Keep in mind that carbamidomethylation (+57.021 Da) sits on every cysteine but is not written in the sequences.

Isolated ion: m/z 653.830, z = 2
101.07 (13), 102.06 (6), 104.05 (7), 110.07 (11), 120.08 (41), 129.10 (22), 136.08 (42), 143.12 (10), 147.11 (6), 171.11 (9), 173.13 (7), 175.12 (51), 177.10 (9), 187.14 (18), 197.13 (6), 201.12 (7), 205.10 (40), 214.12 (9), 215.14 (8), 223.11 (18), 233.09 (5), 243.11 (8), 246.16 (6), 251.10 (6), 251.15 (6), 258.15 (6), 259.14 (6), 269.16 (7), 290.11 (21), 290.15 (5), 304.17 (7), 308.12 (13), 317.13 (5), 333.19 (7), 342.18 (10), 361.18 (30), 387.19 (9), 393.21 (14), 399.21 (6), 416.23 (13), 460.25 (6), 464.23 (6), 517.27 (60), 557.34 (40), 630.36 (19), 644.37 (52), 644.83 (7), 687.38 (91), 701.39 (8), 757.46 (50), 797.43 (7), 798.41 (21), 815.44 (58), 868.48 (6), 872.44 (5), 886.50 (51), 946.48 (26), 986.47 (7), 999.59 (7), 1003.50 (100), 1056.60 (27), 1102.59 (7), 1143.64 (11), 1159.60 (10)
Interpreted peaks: {"175.12": "y1+", "290.15": "y2+", "460.25": "y4+", "517.27": "y5+", "630.36": "y6+", "687.38": "y7+", "815.44": "y8+", "1003.50": "y10+", "1159.60": "y12+", "205.10": "b2+", "304.17": "b3+", "361.18": "b4+", "946.48": "b10+", "797.43": "y8-H2O+", "798.41": "y8-NH3+", "399.21": "y8-H2O++", "986.47": "y10-NH3+", "177.10": "a2+", "333.19": "a4+", "644.83": "precursor-H2O++", "143.12": "int(GI-CO)", "171.11": "int(GI)", "214.12": "int(GVG)", "317.13": "int(GMQ)", "101.07": "imm Q", "104.05": "imm M", "120.08": "imm F"}
Plausible peptides: {"FGVGMQGIGVADR": 0.99}
PTMs: none | Elemental formula: C56H91N17O17S | Calculated monoisotopic mass: 1305.6500 Da | Share of listed intensity explained: 55% | Backbone bonds with an ion: 12 of 12 | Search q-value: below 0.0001 | Residues whose order the peaks leave open: none

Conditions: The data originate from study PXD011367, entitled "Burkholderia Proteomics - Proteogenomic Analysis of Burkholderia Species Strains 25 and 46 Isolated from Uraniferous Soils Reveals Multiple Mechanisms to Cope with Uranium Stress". Source species: Burkholderia sp. H5.7(2011). Conditions of this sample: strain: SRS-46; genome: SAMN08567954; material: cells; treatment: untreated (no uranium); dose: 0 µM uranium; time: 1 day; medium: 4 M medium with 0.04% yeast extract. The peptides come from proteins digested with trypsin. The measurements were made on Q Exactive.